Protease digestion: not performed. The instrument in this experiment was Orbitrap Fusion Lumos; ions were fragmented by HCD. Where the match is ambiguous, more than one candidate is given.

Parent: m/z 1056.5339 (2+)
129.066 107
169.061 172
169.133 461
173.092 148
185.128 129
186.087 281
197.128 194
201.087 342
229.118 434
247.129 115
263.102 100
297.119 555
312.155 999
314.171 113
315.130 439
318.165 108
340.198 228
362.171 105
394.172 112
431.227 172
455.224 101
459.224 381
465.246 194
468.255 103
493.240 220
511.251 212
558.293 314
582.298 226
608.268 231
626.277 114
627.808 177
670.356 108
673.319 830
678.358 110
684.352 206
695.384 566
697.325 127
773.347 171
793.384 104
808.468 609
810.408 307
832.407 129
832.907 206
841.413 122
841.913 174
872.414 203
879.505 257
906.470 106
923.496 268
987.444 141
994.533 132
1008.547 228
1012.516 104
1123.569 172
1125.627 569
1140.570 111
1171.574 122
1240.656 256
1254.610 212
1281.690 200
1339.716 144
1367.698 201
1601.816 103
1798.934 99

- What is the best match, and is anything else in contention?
  EGQPVDFVDPNKQNLIAEV (secure, 99%)

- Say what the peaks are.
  {"y2": 247.13, "y3": 318.17, "y10": 1125.63, "y11": 1240.66, "y12": 1339.72, "y14": 1601.82, "b3": 315.13, "b5": 511.25, "b6": 626.28, "b7": 773.35, "b8": 872.41, "b9": 987.44, "b15²⁺": 841.41, "y2-H2O": 229.12, "b2-H2O": 169.06, "b3-H2O": 297.12, "b4-H2O": 394.17, "b5-H2O": 493.24, "b6-H2O": 608.27, "b15-H2O²⁺": 832.41, "b15-NH3²⁺": 832.91, "internal PVD": 312.16, "internal IAE": 314.17, "internal PNK": 340.20, "internal VDF": 362.17, "internal DPNK": 455.22, "internal PVDF": 459.22, "internal PNKQ": 468.26, "internal PVDFV": 558.29, "internal PNKQN": 582.30, "internal PVDFVD": 673.32, "internal PNKQNL": 695.38, "b15²⁺ 13C": 841.91}

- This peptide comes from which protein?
  Carbamoyl-phosphate synthase [ammonia], mitochondrial (CPS1, P31327), residues 186 to 204.